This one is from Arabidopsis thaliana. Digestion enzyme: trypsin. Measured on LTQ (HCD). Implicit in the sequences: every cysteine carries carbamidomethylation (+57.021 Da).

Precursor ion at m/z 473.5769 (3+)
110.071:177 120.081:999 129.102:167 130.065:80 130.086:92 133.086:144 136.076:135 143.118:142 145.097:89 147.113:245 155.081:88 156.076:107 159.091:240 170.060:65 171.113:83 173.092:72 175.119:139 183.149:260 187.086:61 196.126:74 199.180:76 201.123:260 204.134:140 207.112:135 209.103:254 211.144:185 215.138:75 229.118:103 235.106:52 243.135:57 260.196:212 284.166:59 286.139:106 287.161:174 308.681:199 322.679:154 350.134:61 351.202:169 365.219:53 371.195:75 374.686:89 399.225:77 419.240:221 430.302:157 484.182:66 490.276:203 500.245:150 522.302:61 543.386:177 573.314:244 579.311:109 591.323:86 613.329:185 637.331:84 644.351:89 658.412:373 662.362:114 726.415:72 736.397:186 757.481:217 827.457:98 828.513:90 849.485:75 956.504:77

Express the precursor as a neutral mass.
It comes to 1417.709 Da, via (m/z − 1.00728) × 3.

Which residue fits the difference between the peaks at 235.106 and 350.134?
Observed difference: 115.028. Matching residue: aspartate (D). Residue mass: 115.027.

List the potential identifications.
FSDIETLIESHK (confidence 99%)

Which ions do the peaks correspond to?
147.113 [y1] | 500.245 [y4] | 613.329 [y5] | 726.415 [y6] | 827.457 [y7] | 956.504 [y8] | 235.106 [b2] | 350.134 [b3] | 129.102 [y1-H2O] | 130.086 [y1-NH3] | 207.112 [a2] | 110.071 [immonium H] | 120.081 [immonium F]

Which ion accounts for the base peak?
Peak m/z 120.081 -> immonium F: the immonium ion of phenylalanine.